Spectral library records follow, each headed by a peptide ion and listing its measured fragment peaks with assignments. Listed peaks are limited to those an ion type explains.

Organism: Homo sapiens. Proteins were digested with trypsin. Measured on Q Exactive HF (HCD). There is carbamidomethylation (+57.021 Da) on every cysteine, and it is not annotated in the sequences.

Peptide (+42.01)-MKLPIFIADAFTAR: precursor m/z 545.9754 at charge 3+
120.0816=100.0% Imm-F
175.1196=23.9% y1
183.1510=19.9% internal-LP-CO
187.0726=7.7% internal-AD
211.1443=14.5% internal-LP
233.1664=12.9% internal-IF-CO
261.1589=17.6% internal-IF
302.1552=6.8% b2
347.2059=13.6% y3
386.7275=6.9% b6 2+
415.2444=21.6% b3
447.2247=9.5% internal-FIAD
494.2755=29.0% y4
565.3126=64.2% y5
597.3810=7.7% a5
625.3798=22.5% b5
659.3644=9.9% y12-NH3 2+
680.3385=75.0% y6
744.4526=14.5% a6
751.3777=75.5% y7
772.4448=56.3% b6
864.4599=18.6% y8
Probability: 99%

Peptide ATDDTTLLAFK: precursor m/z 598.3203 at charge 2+
84.0816=22.4% Imm-K-NH3
86.0973=100.0% Imm-L/I
120.0815=30.4% Imm-F
129.1030=25.8% y1-H2O
130.0872=12.9% y1-NH3
145.0979=25.2% a2
147.1136=28.5% y1
155.0826=11.2% b2-H2O
173.0929=19.4% b2
294.1880=9.7% y2
365.2192=10.1% y3
478.3086=8.3% y4
589.3209=4.9% p-H2O 2+
692.4432=6.5% y6
793.4837=6.0% y7
908.5221=7.2% y8
1023.5430=11.8% y9
Probability: 99%

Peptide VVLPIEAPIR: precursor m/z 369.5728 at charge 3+
84.0456=19.6% Imm-E-H2O
86.0973=100.0% Imm-L/I
102.0562=38.3% Imm-E
171.1515=13.2% a2
175.1190=44.6% y1
183.1499=37.3% internal-LP-CO
185.1660=7.6% internal-VL-CO
193.1332=29.5% y3 2+
199.1459=26.1% b2
211.1462=22.1% internal-LP
213.1602=5.9% internal-VL
271.1824=7.0% y2-NH3
288.2055=10.4% y2
312.2314=15.2% b3
385.2577=46.3% y3
409.2903=12.9% b4
456.2929=34.5% y4
585.3338=32.2% y5
Probability: 99%